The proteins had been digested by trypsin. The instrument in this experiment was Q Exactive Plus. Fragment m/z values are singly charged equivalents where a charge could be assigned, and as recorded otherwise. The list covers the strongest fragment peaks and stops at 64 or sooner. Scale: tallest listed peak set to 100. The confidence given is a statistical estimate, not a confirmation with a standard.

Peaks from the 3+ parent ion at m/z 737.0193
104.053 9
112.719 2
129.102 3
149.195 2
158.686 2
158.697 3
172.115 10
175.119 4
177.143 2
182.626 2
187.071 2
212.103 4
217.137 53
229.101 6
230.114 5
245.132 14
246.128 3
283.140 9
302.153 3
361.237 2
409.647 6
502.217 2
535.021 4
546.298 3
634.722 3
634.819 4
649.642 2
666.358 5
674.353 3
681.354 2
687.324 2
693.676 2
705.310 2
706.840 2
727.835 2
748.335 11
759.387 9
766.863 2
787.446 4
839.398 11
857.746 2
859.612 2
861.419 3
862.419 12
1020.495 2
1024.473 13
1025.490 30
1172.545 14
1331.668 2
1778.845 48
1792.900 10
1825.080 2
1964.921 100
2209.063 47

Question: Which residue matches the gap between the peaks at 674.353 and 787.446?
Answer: A gap of 113.093 fits leucine or isoleucine (L/I), residue mass 113.084.

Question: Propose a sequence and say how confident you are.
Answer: MLGETC(cam)ADC(cam)GTILLQDKQR
Match probability: 0.99

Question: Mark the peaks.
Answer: y17 at 1964.92 | a2 at 217.14 | y15 at 1778.85 | b2 at 245.13 | y14++ at 839.40 | imm(M) at 104.05 | y13++ at 759.39 | y11++ at 666.36 | y6 at 787.45 | y1 at 175.12 | b3 at 302.15 | y4 at 546.30 | y5 at 674.35 | internal GE at 187.07

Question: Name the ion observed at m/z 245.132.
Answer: What appears at m/z 245.132 is b2, namely the first 2 residues (ML), charge 1+.

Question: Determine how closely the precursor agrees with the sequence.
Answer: The calculated value is m/z 737.0185, and the resulting error is +1.1 ppm.

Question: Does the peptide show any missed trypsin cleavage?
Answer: Yes: after K17 (1 in all).